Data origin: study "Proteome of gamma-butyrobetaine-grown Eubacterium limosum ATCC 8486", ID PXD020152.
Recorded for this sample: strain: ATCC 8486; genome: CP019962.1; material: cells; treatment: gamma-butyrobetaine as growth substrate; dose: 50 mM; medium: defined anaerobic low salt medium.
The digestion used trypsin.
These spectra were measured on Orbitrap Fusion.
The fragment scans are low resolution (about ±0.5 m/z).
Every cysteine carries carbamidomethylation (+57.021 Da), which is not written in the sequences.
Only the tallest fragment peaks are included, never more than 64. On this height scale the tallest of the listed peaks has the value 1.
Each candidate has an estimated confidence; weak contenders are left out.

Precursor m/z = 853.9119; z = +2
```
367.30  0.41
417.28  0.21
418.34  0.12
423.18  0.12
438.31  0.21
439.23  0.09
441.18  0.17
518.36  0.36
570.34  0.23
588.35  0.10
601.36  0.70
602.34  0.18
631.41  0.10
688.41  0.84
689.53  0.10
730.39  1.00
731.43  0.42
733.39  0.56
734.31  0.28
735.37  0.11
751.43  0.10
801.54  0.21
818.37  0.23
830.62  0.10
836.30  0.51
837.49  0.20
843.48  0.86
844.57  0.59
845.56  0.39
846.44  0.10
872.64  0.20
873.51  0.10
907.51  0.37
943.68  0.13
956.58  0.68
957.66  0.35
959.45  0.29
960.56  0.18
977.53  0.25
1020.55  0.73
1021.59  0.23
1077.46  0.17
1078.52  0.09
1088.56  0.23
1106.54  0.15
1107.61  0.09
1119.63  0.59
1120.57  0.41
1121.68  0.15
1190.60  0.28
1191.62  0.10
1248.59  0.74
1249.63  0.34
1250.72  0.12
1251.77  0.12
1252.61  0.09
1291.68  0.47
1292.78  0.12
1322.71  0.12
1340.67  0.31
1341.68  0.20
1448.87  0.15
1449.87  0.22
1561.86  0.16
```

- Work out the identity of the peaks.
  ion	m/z
y3	367.30
y4	438.31
b4-H2O	441.18
b5-H2O	570.34
b5	588.35
y5	601.36
y5 iso1	602.34
y6	730.39
y6 iso1	731.43
b6-H2O	733.39
b6-H2O iso1	734.31
b6	751.43
y7	843.48
y7 iso1	844.57
y8	956.58
y8 iso1	957.66
b8-H2O	959.45
b8-H2O iso1	960.56
b8	977.53
b9-H2O	1088.56
b9	1106.54
b9 iso1	1107.61
y9	1119.63
y9 iso1	1120.57
y10	1248.59
y10 iso1	1249.63
b11-H2O	1322.71
b11	1340.67
b11 iso1	1341.68
y12	1448.87

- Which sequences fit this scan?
  EESIEYILEYAGYK
ID confidence: secure
Runners-up: none

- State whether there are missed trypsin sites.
  Zero missed sites.

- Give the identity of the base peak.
  m/z 730.39: y6, the last 6 residues (EYAGYK), charge 1+.

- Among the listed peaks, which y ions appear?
  y3, y4, y5, y6, y7, y8, y9, y10 and y12.